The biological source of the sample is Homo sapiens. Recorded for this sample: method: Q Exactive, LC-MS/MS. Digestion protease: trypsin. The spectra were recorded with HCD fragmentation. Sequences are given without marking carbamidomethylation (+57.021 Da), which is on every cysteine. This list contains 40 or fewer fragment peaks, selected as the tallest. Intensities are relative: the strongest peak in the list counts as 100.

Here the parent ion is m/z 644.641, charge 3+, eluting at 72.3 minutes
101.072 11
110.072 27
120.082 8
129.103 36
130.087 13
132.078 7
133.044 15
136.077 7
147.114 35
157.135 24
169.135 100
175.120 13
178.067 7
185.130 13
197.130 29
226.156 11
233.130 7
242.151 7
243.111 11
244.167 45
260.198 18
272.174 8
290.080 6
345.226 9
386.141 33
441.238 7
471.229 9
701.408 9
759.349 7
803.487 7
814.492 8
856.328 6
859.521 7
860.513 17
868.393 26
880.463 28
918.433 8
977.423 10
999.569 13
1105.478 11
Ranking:
- PVSN(deam)QVECHPYFTQPK - toss-up, 50%
- PVSNQ(deam)VECHPYFTQPK - toss-up, 40%
Protein's organism: Homo sapiens
Peaks accounted for under the best match:
- a(2)+, 169.135
- y(2)+, 244.167
- y(1)-H2O+, 129.103
- y(1)+, 147.114
- b(2)+, 197.130
- y(7)+, 880.463
- Imm-H, 110.072
- y(14)++, 868.393
- Imm-C(cam), 133.044
- y(1)-NH3+, 130.087
- y(2)-H2O+, 226.156
- Imm-Q, 101.072
- Imm-F, 120.082
- Imm-Y, 136.077
- int. EC, 290.080